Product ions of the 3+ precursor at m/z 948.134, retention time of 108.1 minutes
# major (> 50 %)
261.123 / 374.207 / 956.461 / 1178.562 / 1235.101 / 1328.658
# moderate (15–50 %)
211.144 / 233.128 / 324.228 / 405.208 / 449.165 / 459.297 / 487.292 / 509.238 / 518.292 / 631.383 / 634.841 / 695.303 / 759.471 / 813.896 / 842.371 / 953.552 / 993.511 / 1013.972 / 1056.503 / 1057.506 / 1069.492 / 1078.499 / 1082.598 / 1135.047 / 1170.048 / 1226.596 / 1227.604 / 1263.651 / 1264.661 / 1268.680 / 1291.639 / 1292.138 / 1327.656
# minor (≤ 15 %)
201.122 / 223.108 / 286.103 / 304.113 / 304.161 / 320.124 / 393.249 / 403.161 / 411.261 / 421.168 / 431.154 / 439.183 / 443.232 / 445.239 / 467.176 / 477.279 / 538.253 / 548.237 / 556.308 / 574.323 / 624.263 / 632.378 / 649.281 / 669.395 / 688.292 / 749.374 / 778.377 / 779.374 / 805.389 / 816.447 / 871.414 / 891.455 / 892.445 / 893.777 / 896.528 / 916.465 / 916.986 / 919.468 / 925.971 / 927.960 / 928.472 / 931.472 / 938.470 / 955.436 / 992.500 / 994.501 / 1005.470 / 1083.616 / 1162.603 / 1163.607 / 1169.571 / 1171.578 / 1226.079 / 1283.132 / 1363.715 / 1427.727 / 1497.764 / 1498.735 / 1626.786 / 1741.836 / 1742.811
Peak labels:
y2 +ER: 304.16
y3 +T: 405.21
y4 +L: 518.29
y5 +L: 631.38
y6 +K: 759.47
y7 +H: 896.53
y8 +G: 953.55
y8 2+: 477.28
y9 +E: 1082.60
y10 +W: 1268.68
y10 2+: 634.84
y12 2+ +ND: 749.37
y13 +E: 1626.79
y13 2+: 813.90
y14 2+ +D: 871.41
y15 2+ +L: 927.96
y16 2+ +G: 956.46
y17 2+ +D: 1013.97
y18 2+ +E: 1078.50
y19 2+ +I: 1135.05
y20 2+ +S: 1178.56
y21 2+ +I: 1235.10
y22 2+ +I: 1291.64
y23 3+ +P: 893.78
b2 +YP: 261.12
b3 +I: 374.21
b4 +I: 487.29
b5 +S: 574.32
b7 +IE: 816.45
b8 +D: 931.47
y13-NH3 2+: 805.39
y17-NH3 2+: 1005.47
y18-H2O 2+: 1069.49
y20-NH3 2+: 1170.05
y21-H2O 2+: 1226.08
y21-NH3 2+: 1226.60
y22-NH3 2+: 1283.13
b5-H2O: 556.31
b6-H2O: 669.40
b12-H2O: 1327.66
b15-H2O: 1742.81
a2: 233.13
a4: 459.30
IS internal: 201.12
PI internal: 211.14
PII internal: 324.23
PIIS internal: 411.26
DWE internal: 431.15
y22 2+ isotope: 1292.14
Matches: {"YPIISIEDGLDENDWEGHKLLTER": "almost certain"}
Calculated mass: 2841.3821 Da | Intensity explained: 63% | Bond coverage: 21 of 23 | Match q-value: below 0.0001 | Protein: Enolase (eno, A0ABN3ZFQ3) | Organism: Bacillus atrophaeus | Precursor neutral mass: 2841.380 Da

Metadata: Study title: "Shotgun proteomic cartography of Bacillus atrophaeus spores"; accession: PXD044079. This sample is of Bacillus atrophaeus ATCC 9372 origin. The sample: strain: ATCC 9372; material: spores; extract: SDS-PAGE single band, trypsin digest. Digestion of the proteins employed trypsin. Acquisition instrument: Q Exactive HF.